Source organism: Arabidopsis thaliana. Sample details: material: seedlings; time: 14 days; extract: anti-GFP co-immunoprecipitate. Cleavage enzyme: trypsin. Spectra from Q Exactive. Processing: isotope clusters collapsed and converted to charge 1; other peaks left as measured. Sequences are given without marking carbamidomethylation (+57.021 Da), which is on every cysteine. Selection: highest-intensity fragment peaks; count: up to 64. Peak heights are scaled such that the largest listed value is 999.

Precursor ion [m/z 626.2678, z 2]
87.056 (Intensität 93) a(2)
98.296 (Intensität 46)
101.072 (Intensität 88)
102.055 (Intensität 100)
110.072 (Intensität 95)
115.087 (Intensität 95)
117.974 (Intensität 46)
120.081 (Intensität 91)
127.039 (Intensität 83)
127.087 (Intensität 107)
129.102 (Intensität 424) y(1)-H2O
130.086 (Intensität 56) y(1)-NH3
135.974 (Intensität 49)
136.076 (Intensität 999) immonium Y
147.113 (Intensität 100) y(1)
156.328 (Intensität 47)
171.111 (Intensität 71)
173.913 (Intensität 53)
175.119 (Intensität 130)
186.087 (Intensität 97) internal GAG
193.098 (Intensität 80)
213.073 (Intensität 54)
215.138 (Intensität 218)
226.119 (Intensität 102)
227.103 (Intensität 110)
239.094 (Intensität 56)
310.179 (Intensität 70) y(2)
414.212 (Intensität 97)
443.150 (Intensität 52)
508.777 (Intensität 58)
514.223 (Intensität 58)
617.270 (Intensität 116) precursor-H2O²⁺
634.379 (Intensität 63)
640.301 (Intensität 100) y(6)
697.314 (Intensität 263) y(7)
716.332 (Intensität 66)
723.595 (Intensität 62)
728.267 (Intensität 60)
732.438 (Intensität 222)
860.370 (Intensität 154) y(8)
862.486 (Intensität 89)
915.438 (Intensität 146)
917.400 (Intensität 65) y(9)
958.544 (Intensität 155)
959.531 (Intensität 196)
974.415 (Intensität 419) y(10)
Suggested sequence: GGYGGYGAGSDYK
Confidence: almost certain
Modified residues: none | Formula: C55H74N14O20 | Calculated mass: 1250.5204 Da | Matched intensity: 49% | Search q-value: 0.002 | Source protein: Oleosin 20.3 kDa (OL2, Q42431) | Protein positions: 31-43 | Neutral mass: 1250.521 Da